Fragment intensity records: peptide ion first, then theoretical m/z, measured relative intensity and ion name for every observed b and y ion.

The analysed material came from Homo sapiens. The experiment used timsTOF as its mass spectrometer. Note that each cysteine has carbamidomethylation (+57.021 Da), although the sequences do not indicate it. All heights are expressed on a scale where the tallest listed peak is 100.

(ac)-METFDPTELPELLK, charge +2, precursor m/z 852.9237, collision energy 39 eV
260.197 46 y2
303.101 57 b2
373.281 30 y3
404.149 63 b3
551.217 61 b4
599.376 100 y5
666.244 21 b5
712.460 44 y6
763.297 26 b6
841.503 11 y7
864.344 27 b7
942.551 62 y8
1039.603 55 y9
1106.471 24 b9
1154.630 41 y10
1301.699 41 y11
1402.746 31 y12
1531.789 17 y13

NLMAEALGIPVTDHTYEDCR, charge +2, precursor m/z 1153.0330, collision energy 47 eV
335.150 53 y2
359.175 100 b3
450.177 44 y3
559.254 13 b5
630.292 29 b6
743.376 23 b7
800.397 24 b8
913.481 42 b9
980.389 15 y7
1295.532 21 y10
1392.585 23 y11

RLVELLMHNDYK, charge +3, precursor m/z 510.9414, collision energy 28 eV
310.176 69 y2
338.656 46 y5(2+)
369.261 27 b3
404.176 19 y6(2+)
425.203 18 y3
460.718 38 y7(2+)
496.789 40 b8(2+)
498.303 84 b4
517.260 18 y8(2+)
539.246 28 y4
553.811 40 b9(2+)
581.782 36 y9(2+)
611.324 100 b10(2+)
611.388 34 b5
676.305 59 y5
692.856 34 b11(2+)
724.472 23 b6
807.345 27 y6
855.512 69 b7
920.429 8 y7

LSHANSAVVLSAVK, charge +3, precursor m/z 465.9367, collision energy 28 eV
246.181 47 y2
305.651 65 b6(2+)
317.218 31 y3
338.182 90 b3
341.169 60 b7(2+)
404.250 73 y4
409.219 47 b4
440.238 60 b9(2+)
517.334 31 y5
523.262 23 b5
610.294 78 b6
616.403 100 y6
681.331 27 b7
715.471 89 y7
780.400 85 b8
786.508 38 y8
873.540 38 y9
879.468 24 b9

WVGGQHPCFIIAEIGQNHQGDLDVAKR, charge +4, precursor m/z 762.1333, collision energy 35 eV
286.155 52 b2
473.319 36 y4
535.237 27 b9(2+)
588.346 35 y5
591.779 39 b10(2+)
626.823 79 y11(2+)
648.321 100 b11(2+)
665.315 21 b6
683.840 39 b12(2+)
690.853 56 y12(2+)
701.430 54 y6
719.363 79 y13(2+)
748.361 23 b13(2+)
762.368 67 b7
775.905 51 y14(2+)
840.427 40 y15(2+)
873.479 12 y8
875.945 96 y16(2+)
897.443 27 b16(2+)
922.399 23 b8
932.487 45 y17(2+)
954.465 19 b17(2+)
989.029 43 y18(2+)
1001.537 26 y9
1069.467 20 b9
1138.596 18 y10
1142.579 41 y20(2+)
1191.105 36 y21(2+)

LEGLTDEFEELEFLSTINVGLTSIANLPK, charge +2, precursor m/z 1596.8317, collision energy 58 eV
542.330 100 y5
742.446 67 y7
843.493 78 y8
1013.599 56 y10
1226.710 57 y12

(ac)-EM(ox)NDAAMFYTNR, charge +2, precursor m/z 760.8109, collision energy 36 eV
289.162 28 y2
319.096 13 b2
390.210 25 y3
433.139 21 b3
548.166 35 b4
553.273 13 y4
619.203 24 b5
690.240 62 b6
700.341 100 y5
821.280 30 b7
831.382 65 y6
902.419 16 y7
968.349 8 b8
973.456 14 y8
1088.483 30 y9
1131.412 19 b9
1202.526 25 y10

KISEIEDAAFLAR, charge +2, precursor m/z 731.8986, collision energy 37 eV
246.156 29 y2
329.218 33 b3
458.261 47 b4
506.309 50 y4
571.345 100 b5
577.346 26 y5
648.383 67 y6
700.388 38 b6
763.410 66 y7
815.415 16 b7
886.452 29 b8
892.452 41 y8
957.489 27 b9
1005.536 69 y9
1134.579 27 y10
1217.641 23 b11
1221.611 76 y11
1288.678 14 b12
1334.695 27 y12